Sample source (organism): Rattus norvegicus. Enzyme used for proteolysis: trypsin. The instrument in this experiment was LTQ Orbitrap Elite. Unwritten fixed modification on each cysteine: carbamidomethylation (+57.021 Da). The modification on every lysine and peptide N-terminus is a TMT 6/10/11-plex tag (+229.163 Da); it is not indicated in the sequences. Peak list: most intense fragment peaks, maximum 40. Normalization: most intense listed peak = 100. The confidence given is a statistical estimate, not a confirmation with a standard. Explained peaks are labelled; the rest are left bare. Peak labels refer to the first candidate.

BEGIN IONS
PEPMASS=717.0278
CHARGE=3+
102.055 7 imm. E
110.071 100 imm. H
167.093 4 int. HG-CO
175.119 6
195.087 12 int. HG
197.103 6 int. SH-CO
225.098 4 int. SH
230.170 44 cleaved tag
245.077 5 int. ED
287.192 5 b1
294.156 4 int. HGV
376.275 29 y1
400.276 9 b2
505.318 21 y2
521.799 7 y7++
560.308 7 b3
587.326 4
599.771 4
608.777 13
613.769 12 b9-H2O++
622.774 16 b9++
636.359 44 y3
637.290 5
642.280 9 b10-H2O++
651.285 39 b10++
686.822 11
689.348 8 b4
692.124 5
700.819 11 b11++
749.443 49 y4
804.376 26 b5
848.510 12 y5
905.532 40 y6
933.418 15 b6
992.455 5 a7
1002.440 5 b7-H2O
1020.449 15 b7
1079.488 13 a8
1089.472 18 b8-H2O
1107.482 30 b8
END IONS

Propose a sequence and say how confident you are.
1. GICEDESSHGVIMEK	very strong

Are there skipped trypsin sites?
No.

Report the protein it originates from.
Paternally-expressed gene 3 protein (Peg3, A0A8I5Y6D0), residues 260 to 274.